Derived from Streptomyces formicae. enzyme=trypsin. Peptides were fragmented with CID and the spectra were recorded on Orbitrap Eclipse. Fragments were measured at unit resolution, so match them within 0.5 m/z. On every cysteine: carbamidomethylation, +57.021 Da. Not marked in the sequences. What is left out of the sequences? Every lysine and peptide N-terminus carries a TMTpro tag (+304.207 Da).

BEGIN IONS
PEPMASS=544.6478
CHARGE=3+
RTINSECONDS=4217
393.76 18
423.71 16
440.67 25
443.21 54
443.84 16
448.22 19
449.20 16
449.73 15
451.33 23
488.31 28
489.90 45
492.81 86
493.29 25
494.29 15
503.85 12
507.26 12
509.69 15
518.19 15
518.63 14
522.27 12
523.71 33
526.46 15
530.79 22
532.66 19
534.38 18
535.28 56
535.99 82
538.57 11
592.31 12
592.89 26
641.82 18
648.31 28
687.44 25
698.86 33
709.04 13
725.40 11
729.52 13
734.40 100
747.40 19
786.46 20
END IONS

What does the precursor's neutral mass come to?
It is 1630.922 Da, since (m/z − 1.00728) × 3 gives that value.

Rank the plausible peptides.
VEPGVVVLSDGTR
Assignment confidence: 99%

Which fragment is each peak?
423.71 y8++
443.21 b6++
448.22 y4
492.81 b7++
518.19 y5-NH3
535.28 y5
592.89 b9++
648.31 y6
687.44 b4
729.52 b12++
747.40 y7
786.46 b5

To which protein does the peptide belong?
Ferredoxin reductase (KY5_2089c, A0A291Q6J7), residues 213 to 225.

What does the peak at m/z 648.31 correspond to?
m/z: 648.31 | Ion: y6 | Description: the last 6 residues (LSDGTR), charge 1+